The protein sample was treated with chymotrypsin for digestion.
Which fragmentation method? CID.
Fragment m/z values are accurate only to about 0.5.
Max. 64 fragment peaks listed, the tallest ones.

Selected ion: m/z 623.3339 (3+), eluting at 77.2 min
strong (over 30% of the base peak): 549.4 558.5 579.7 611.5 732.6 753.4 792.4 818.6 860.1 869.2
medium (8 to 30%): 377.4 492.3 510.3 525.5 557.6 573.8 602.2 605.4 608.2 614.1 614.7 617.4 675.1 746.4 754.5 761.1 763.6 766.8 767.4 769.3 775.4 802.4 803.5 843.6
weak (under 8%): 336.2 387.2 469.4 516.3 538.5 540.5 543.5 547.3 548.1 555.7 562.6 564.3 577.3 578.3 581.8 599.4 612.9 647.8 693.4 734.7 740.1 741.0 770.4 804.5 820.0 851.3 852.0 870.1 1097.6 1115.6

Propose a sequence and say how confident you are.
- TRLDGPLPSGVRVDGDTL | 0.99

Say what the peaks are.
b7++ at 377.4; y4-H2O at 387.2; b5 at 543.5; b11++ at 547.3; y11-H2O++ at 549.4; y11++ at 558.5; b17+++ at 579.7; y12++ at 614.7; prec-H2O+++ at 617.4; b13++ at 675.1; b14++ at 732.6; b7 at 753.4; b7 iso1 at 754.5; b15++ at 761.1; y7 at 775.4; b16++ at 818.6; b17-H2O++ at 860.1; b17++ at 869.2; y11 at 1115.6

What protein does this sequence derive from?
Nectin-4 (NECTIN4, Q96NY8), residues 283 to 300.

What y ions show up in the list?
y7, y11 and y12.

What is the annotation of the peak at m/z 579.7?
m/z: 579.7 | Ion: b17+++ | Description: the first 17 residues (TRLDGPLPSGVRVDGDT), charge 3+